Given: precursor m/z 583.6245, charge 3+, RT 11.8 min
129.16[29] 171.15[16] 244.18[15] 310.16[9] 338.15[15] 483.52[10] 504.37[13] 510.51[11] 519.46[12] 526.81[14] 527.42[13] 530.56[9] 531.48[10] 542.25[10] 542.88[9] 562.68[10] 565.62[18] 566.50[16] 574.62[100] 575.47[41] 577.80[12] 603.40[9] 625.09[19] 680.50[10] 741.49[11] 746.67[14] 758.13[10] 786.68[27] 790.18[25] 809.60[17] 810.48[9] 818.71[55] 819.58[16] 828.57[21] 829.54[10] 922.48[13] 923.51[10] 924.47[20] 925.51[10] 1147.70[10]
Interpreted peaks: 129.16 y1-18, 171.15 b2, 504.37 y4, 574.62 y10^2, 577.80 parent-18^3, 603.40 y5, 625.09 y11^2, 746.67 y13^2, 790.18 y14^2, 809.60 y15-18^2, 818.71 y15^2, 1147.70 y10
Proposed sequence: LGSDQTPGKM[Oxidation]DVSNRK (90%)
Modified residues: oxidation on M10
Theoretical neutral mass: 1747.8523 Da
Observed mass: 1747.852 Da

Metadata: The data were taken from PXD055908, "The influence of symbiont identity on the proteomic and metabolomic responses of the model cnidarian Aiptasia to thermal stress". In terms of species, the sample is from Exaiptasia diaphana. Experimental condition: material: host tissue fraction (symbionts removed). Digestion of the proteins employed trypsin. The mass spectrometer used was Orbitrap Fusion Lumos, with HCD as the fragmentation method. The fragment scans are low resolution (about ±0.5 m/z).